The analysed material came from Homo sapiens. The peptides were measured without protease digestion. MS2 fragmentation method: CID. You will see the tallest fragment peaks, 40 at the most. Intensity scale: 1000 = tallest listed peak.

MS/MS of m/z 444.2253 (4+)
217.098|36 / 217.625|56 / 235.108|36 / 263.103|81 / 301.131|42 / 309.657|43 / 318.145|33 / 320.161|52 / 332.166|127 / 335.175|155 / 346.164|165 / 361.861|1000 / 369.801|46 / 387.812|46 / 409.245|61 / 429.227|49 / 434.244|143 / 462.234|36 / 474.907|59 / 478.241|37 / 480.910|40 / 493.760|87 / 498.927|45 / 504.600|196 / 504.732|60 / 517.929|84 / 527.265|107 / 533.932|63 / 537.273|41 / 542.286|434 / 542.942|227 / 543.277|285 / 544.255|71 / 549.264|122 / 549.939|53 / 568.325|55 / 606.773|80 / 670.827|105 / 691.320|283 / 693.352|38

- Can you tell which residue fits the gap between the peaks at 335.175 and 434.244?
  Delta = 99.069; match: valine (V) (residue mass 99.068).

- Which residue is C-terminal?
  Lysine (K).

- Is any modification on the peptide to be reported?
  No reportable modification.

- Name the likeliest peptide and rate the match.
  FDKYHPGYFGKVGMK [99%]

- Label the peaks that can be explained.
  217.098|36 unassigned / 217.625|56 y4 2+ / 235.108|36 a2 / 263.103|81 b2 / 301.131|42 int YH / 309.657|43 unassigned / 318.145|33 y3-NH3 / 320.161|52 unassigned / 332.166|127 unassigned / 335.175|155 y3 / 346.164|165 b5 2+ / 361.861|1000 y10 3+ / 369.801|46 unassigned / 387.812|46 unassigned / 409.245|61 unassigned / 429.227|49 int KYH / 434.244|143 y4 / 462.234|36 unassigned / 474.907|59 unassigned / 478.241|37 unassigned / 480.910|40 unassigned / 493.760|87 y9 2+ / 498.927|45 unassigned / 504.600|196 y13 3+ / 504.732|60 b8 2+ / 517.929|84 unassigned / 527.265|107 unassigned / 533.932|63 unassigned / 537.273|41 unassigned / 542.286|434 y10 2+ / 542.942|227 y14 3+ / 543.277|285 y14 3+ isotope / 544.255|71 int DKYH / 549.264|122 unassigned / 549.939|53 unassigned / 568.325|55 unassigned / 606.773|80 b10 2+ / 670.827|105 b11 2+ / 691.320|283 b5 / 693.352|38 unassigned

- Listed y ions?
  y3, y4, y9, y10, y13 and y14.

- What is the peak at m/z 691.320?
  At m/z 691.320 the ion is b5, which denotes the first 5 residues (FDKYH), charge 1+.